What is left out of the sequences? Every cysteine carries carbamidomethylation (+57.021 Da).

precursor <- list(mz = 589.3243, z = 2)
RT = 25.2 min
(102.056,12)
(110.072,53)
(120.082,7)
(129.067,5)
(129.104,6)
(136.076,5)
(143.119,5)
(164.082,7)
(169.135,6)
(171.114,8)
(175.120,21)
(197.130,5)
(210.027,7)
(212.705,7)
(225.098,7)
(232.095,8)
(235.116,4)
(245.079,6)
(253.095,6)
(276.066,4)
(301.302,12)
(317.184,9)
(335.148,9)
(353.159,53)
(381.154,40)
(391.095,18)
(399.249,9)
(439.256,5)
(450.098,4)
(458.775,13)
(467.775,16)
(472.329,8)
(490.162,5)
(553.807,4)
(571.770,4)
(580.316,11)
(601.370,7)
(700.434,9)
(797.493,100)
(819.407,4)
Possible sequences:
1. AGDHPVELLAR (99%)
PTMs: none
Elemental formula: C51H84N16O16
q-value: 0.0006
Protein match: SPARC (SPARC, P09486)
Residues: 208-218
Taxon: Homo sapiens
Measured neutral mass: 1176.634 Da
Peptide ends: one end was not made by the enzyme
Matched peaks:
175.120 → y1
472.329 → y4
601.370 → y5
700.434 → y6
797.493 → y7
399.249 → y7 2+
467.775 → y8 2+
553.807 → y10 2+
129.067 → b2
381.154 → b4
819.407 → b8
458.775 → y8-H2O 2+
353.159 → a4
580.316 → parent-H2O 2+
169.135 → int(PV-CO)
197.130 → int(PV)
225.098 → int(DH-CO)
253.095 → int(DH)
439.256 → int(PVEL)
102.056 → imm(E)
110.072 → imm(H)

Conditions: The specimen is from Homo sapiens. Sample details: material: explant culture medium; clinical group: normal (Collins grade 0-1); treatment: no treatment; time: pooled medium days 3-21; medium: low-glucose phenol red-free DMEM. Enzymatic digestion was performed using trypsin. Acquired on Q Exactive HF-X with HCD.